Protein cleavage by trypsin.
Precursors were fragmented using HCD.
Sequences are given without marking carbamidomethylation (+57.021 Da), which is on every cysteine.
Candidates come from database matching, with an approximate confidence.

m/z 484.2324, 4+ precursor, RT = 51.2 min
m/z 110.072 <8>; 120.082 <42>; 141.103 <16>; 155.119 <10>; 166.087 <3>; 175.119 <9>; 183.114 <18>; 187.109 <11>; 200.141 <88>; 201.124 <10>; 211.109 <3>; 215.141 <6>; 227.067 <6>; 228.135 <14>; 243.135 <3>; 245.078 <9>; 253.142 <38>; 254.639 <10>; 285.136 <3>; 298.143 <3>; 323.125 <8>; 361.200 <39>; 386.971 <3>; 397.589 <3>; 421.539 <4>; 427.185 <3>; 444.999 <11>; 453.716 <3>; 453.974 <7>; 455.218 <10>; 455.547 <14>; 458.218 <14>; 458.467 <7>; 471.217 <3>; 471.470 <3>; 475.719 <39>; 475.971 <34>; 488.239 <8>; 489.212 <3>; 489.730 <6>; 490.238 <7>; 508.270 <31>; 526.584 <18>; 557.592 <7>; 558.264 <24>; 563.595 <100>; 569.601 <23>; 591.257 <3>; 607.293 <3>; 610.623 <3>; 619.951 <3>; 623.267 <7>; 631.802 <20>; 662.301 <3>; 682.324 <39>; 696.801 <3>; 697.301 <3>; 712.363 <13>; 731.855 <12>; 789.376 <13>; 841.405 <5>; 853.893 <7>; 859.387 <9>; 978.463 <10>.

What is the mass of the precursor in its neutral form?
1932.900 Da [(m/z − 1.00728) × 4].

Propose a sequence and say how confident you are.
NIEN(deam)VTFHHEGFFWR, near certain

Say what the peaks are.
- 175.119: y1 +R
- 361.200: y2 +W
- 508.270: y3 +F
- 254.639: y3 2+
- 712.363: y5 +GF
- 841.405: y6 +E
- 978.463: y7 +H
- 489.730: y7 2+
- 558.264: y8 2+ +H
- 631.802: y9 2+ +F
- 421.539: y9 3+
- 682.324: y10 2+ +T
- 455.218: y10 3+
- 731.855: y11 2+ +V
- 488.239: y11 3+
- 789.376: y12 2+ +N(deam)
- 526.584: y12 3+
- 853.893: y13 2+ +E
- 569.601: y13 3+
- 607.293: y14 3+ +I
- 228.135: b2 +NI
- 211.109: b2-NH3
- 200.141: a2
- 183.114: internal-VT-H2O
- 201.124: internal-VT
- 215.141: internal-IE-CO
- 227.067: internal-EN(deam)-H2O
- 243.135: internal-IE
- 245.078: internal-EN(deam)
- 285.136: internal-FH
- 110.072: Imm-H
- 120.082: Imm-F

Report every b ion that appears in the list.
b2.

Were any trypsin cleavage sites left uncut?
No missed cleavages.